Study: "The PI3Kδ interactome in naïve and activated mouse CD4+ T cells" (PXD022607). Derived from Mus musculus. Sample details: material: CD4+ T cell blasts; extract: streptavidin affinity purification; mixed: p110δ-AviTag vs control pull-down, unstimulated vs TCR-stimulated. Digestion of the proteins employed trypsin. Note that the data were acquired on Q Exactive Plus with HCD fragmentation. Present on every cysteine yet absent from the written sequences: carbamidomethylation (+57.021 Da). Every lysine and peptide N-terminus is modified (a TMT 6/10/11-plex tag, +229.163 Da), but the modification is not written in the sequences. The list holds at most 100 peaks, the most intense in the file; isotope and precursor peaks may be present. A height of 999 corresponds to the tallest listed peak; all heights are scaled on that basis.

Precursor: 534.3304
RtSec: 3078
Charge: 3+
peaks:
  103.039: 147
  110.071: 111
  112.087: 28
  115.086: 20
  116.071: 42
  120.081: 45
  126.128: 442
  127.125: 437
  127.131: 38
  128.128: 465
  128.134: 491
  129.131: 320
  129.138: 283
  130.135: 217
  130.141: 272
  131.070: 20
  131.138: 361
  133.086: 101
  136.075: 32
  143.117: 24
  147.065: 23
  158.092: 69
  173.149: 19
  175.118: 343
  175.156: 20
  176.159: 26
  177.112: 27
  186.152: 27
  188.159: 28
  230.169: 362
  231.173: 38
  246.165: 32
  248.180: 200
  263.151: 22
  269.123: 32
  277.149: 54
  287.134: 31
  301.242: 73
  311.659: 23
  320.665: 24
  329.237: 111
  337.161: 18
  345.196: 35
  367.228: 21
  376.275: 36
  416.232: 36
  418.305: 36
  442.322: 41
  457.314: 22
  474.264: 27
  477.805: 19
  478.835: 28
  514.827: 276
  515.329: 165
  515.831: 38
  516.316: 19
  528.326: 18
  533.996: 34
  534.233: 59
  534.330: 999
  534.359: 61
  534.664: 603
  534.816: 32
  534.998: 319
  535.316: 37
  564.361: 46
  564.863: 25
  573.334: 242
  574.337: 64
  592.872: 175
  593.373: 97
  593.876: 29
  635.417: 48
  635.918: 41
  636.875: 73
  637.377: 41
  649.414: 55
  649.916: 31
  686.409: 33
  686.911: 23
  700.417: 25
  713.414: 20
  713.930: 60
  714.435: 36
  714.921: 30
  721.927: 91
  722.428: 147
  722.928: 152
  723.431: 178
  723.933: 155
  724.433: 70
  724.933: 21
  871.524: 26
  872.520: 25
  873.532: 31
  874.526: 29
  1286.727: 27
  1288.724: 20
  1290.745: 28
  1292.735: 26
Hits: {"VINKDVGIER": 0.99}
Formula: C65[13C]8H127N17[15N]2O20 | Precursor error: -1.3 ppm | Intensity explained: 74% | Bond coverage: 8 of 9 | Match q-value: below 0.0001 | Protein: Protein PRRC2C (Prrc2c, Q3TLH4) | Species: Mus musculus | Neutral mass: 1599.969 Da
Matched peaks:
- 112.087: imm. R-NH3
- 126.128: reporter
- 127.125: reporter
- 127.131: reporter
- 128.128: reporter
- 128.134: reporter
- 129.131: reporter
- 129.138: reporter
- 130.135: reporter
- 130.141: reporter
- 131.138: reporter
- 158.092: y1-NH3
- 175.118: y1
- 230.169: tag ion
- 231.173: tag ion 13C
- 287.134: y2-NH3
- 301.242: a1
- 329.237: b1
- 442.322: b2
- 457.314: b4^2+
- 474.264: y4
- 514.827: b5^2+
- 515.329: b5^2+ 13C
- 515.831: b5^2+ 13C2
- 528.326: p-H2O^3+
- 534.330: p^3+
- 534.664: p^3+ 13C
- 534.998: p^3+ 13C2
- 564.361: b6^2+
- 564.863: b6^2+ 13C
- 573.334: y5
- 574.337: y5 13C
- 592.872: b7^2+
- 593.373: b7^2+ 13C
- 593.876: b7^2+ 13C2
- 636.875: y9^2+
- 637.377: y9^2+ 13C
- 649.414: b8^2+
- 649.916: b8^2+ 13C
- 700.417: int(INKD)
- 713.930: b9^2+
- 714.435: b9^2+ 13C